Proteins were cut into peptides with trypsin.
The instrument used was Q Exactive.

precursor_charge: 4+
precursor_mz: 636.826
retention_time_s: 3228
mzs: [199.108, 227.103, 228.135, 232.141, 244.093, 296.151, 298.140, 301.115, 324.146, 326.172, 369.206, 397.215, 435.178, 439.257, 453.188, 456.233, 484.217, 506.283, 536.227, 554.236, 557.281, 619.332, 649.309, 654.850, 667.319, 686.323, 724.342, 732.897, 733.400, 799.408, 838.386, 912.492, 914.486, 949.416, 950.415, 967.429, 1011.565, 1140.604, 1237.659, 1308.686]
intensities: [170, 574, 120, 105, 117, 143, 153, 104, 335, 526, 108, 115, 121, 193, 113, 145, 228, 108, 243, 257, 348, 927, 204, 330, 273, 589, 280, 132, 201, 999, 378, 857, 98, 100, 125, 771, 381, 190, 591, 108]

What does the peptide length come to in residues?
23 residues long.

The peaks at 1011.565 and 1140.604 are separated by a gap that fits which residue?
A gap of 129.039 fits glutamate (E), residue mass 129.043.

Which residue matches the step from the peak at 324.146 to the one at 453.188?
The match is glutamate (E): gap 129.042, residue mass 129.043.

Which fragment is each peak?
799.408 y7; 619.332 y11(2+); 912.492 y8; 967.429 b8; 1237.659 y11; 686.323 y6; 227.103 PE internal; 326.172 PEV internal; 1011.565 y9; 838.386 b7; 557.281 y5; 324.146 b2; 654.850 y12(2+); 724.342 b6; 667.319 b5; 554.236 b4; 536.227 b4-H2O; 484.217 b8(2+); 649.309 b5-H2O; 733.400 y14(2+)+i; 439.257 PEVI internal; 1140.604 y10; 199.108 PE-CO internal; 298.140 APE internal; 456.233 y4; 296.151 a2; 732.897 y14(2+); 435.178 b3-H2O; 228.135 GVA internal; 244.093 NE internal; 453.188 b3; 506.283 y9(2+); 1308.686 y12; 232.141 y2; 301.115 GNE internal; 949.416 b8-H2O

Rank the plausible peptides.
HWETIGNEIGVAPEVILETSHGR, high